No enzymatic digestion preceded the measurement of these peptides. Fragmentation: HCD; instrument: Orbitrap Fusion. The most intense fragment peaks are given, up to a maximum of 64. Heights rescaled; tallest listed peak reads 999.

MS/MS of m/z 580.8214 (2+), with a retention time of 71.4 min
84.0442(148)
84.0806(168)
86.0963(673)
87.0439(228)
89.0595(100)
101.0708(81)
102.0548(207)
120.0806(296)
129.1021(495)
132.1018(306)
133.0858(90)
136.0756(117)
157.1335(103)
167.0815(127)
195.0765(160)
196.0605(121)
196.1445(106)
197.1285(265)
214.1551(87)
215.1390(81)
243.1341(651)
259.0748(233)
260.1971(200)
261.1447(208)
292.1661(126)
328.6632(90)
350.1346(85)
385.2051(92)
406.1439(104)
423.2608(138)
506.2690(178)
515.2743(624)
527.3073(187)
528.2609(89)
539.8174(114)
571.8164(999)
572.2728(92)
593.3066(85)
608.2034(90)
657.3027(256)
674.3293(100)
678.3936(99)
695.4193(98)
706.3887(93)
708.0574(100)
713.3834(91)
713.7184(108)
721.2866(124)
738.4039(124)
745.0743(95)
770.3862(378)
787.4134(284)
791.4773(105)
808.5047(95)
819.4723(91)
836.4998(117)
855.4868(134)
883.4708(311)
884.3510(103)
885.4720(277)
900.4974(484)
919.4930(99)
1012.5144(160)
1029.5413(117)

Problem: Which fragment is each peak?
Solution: 571.8164 is precursor-H2O 2+, 86.0963 is immonium L/I, 243.1341 is y2-H2O, 515.2743 is b8 2+, 900.4974 is b7, 770.3862 is b6-NH3, 883.4708 is b7-NH3, 132.1018 is y1, 787.4134 is b6, 657.3027 is b5-NH3, 261.1447 is y2, 102.0548 is immonium E, 506.2690 is b8-H2O 2+, 1012.5144 is b8-NH3, 84.0442 is immonium E-H2O, 836.4998 is b7-CH4SO, 1029.5413 is b8, 674.3293 is b5, 919.4930 is y7, 385.2051 is b6-H2O 2+, 328.6632 is b5-H2O 2+, 528.2609 is b4-NH3, 214.1551 is a2, 101.0708 is a1

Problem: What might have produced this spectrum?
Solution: QLM(ox)RELLEL
Assignment confidence: 99%
Alternative assignments: none

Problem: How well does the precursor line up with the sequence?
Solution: The computed m/z is 580.8208; the error is therefore +1.0 ppm.

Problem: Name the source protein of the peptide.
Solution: MMS19 nucleotide excision repair protein homolog (MMS19, Q96T76), residues 736 to 744.

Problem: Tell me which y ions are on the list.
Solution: y1, y2 and y7.